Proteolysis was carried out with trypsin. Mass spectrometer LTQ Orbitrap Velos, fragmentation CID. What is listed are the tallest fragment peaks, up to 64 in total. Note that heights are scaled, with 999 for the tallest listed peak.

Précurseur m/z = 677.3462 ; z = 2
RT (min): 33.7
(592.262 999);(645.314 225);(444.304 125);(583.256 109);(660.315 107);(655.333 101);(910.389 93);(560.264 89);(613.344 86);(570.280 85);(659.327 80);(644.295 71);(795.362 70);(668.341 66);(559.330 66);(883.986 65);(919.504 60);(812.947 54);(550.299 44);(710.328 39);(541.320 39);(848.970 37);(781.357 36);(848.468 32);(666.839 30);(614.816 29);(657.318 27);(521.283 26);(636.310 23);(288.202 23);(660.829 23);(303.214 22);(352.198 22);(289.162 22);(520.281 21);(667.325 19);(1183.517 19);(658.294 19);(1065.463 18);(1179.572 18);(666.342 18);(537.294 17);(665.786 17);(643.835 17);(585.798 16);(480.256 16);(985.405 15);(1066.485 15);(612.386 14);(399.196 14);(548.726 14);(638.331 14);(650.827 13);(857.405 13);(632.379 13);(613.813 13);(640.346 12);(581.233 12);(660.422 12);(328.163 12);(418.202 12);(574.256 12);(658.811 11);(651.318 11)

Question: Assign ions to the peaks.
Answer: 288.202 [y2 +LR] | 444.304 [y3 +R] | 559.330 [y4 +D] | 570.280 [y9^2+] | 352.198 [b3 +TIH] | 480.256 [b4 +Q] | 795.362 [b7 +AED] | 910.389 [b8 +D] | 1066.485 [b9 +R] | 1179.572 [b10 +L] | 541.320 [y4-18] | 857.405 [y7-17] | 668.341 [precursor-18^2+]

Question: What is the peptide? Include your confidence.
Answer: TIHQAEDDRLR (confidence 0.99)

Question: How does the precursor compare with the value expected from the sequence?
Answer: Calculated m/z: 677.3471; error: -1.3 ppm.